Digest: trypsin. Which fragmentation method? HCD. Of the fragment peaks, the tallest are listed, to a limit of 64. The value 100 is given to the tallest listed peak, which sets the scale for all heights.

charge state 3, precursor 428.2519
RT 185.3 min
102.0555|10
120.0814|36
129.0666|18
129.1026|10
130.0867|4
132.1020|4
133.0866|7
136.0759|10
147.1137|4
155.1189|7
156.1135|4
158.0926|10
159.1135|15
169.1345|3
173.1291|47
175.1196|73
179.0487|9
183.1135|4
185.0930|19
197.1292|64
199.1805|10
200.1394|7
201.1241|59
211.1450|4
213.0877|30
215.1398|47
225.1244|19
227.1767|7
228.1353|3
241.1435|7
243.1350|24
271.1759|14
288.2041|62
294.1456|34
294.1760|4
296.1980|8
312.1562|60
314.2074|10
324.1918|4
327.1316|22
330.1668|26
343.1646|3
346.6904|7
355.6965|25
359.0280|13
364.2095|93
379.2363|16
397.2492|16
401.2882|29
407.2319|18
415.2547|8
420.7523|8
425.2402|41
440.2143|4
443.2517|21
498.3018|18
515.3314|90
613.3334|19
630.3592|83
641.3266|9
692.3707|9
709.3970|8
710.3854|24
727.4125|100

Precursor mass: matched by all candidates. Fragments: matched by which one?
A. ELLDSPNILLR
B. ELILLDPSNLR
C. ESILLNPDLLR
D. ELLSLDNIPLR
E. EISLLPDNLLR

E
Matches among the b and y ions: 4 for A, 3 for B, 8 for C, 7 for D and 11 for E.

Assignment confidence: confident
Fragment assignments: y1 = 175.1196; y2 = 288.2041; y3 = 401.2882; y4 = 515.3314; y5 = 630.3592; y6 = 727.4125; y6^2 = 364.2095; y7^2 = 420.7523; b2 = 243.1350; b3 = 330.1668; b4 = 443.2517; y1-NH3 = 158.0926; y2-NH3 = 271.1759; y4-NH3 = 498.3018; y5-NH3 = 613.3334; y6-H2O = 709.3970; y6-NH3 = 710.3854; y6-NH3^2 = 355.6965; b2-H2O = 225.1244; b3-H2O = 312.1562; b4-H2O = 425.2402; a1 = 102.0555; a2 = 215.1398; a4 = 415.2547; int(IS-CO) = 173.1291; int(IS-H2O) = 183.1135; int(PD-CO) = 185.0930; int(LL-CO) = 199.1805; int(NL-CO) = 200.1394; int(IS) = 201.1241; int(LP) = 211.1450; int(PD) = 213.0877; int(LL) = 227.1767; int(NL) = 228.1353; int(ISL-H2O) = 296.1980; int(ISL) = 314.2074; int(PDN) = 327.1316; int(DNL) = 343.1646; int(LPDN) = 440.2143